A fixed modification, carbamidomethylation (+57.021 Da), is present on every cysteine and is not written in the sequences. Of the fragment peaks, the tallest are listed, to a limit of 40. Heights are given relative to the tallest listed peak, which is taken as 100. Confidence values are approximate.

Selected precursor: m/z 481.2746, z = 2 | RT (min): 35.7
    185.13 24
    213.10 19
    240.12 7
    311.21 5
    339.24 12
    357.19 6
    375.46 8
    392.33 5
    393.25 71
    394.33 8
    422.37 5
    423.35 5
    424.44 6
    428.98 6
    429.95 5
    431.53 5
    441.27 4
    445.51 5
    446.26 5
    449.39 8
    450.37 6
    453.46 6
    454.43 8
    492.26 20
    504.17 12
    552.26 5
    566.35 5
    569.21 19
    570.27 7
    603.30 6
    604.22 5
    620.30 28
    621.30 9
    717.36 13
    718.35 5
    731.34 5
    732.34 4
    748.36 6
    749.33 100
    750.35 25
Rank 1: LVEQVPDR[Label:13C(6)]
Estimated confidence: 99%
Close rivals: none found
Modified residues: a heavy SILAC label on R8 | Matched intensity: 67% | Backbone bonds with an ion: 4 of 7 | From protein: Telomere length regulation protein TEL2 homolog (TELO2, Q9Y4R8) | Residues: 255-262 | Measured neutral mass: 960.535 Da | Order not fixed by the main ion series: L1-V2, P6-R8
Annotation: 393.25 y3; 492.26 y4; 620.30 y5; 749.33 y6; 213.10 b2; 569.21 b5; 603.30 y5-17; 731.34 y6-18; 552.26 b5-17; 185.13 a2; 394.33 y3+i; 570.27 b5+i; 621.30 y5+i; 750.35 y6+i

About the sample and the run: The sample was prepared from Homo sapiens. The sample: strain: RPE-1; material: cell lysate; extract: GFP nanotrap immunoprecipitation; silac channels: GFP (light), GFP-SNX3 (medium), GFP-SNX12 (heavy). Enzyme used for proteolysis: trypsin. Instrument and fragmentation method: LTQ Orbitrap Velos, CID. Fragment m/z values are accurate only to about 0.5.